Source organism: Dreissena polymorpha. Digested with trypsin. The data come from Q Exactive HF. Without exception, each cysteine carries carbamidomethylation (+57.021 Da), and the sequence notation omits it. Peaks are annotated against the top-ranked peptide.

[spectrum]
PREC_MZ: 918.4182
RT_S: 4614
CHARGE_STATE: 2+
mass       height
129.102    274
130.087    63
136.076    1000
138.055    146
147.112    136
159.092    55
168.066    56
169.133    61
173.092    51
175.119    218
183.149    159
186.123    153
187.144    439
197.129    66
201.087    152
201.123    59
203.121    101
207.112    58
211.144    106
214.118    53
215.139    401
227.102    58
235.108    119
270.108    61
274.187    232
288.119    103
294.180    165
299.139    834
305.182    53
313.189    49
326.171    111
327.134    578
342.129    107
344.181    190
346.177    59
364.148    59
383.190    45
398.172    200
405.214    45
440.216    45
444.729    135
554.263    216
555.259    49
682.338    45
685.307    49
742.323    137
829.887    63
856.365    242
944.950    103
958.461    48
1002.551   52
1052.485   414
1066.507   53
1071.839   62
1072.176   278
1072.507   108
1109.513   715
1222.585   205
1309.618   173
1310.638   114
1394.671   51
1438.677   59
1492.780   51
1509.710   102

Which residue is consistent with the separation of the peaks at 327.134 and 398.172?
Difference 71.038, in line with alanine (A) (residue mass 71.037).

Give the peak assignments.
136.076 Imm-Y
299.139 a2
1109.513 y10
327.134 b2
1052.485 y9
129.102 y1-H2O
856.365 y7
554.263 y4
1222.585 y11
398.172 b3
1309.618 y12
294.180 y2
186.123 internal-VN-CO
201.087 internal-AE
742.323 y6
147.112 y1
235.108 internal-YA
288.119 internal-AES
1509.710 y14
197.129 internal-PV
130.087 y1-NH3
169.133 internal-PV-CO
270.108 internal-AES-H2O
364.148 internal-YAE
1438.677 y13
201.123 internal-SL
207.112 internal-YA-CO
214.118 internal-VN
173.092 internal-AE-CO
685.307 y5
555.259 y10^2+
405.214 y3-H2O

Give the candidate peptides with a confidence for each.
- YYAESLGPVNGMMEFK 0.99

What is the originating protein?
Cadherin (DPMN_007529, A0A9D4MXI7), residues 2514 to 2529.

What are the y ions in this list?
y1, y2, y4, y5, y6, y7, y9, y10, y11, y12, y13 and y14.

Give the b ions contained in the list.
b2 and b3.

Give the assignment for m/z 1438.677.
Peak at m/z 1438.677, assigned y13: the last 13 residues (ESLGPVNGMMEFK), charge 1+.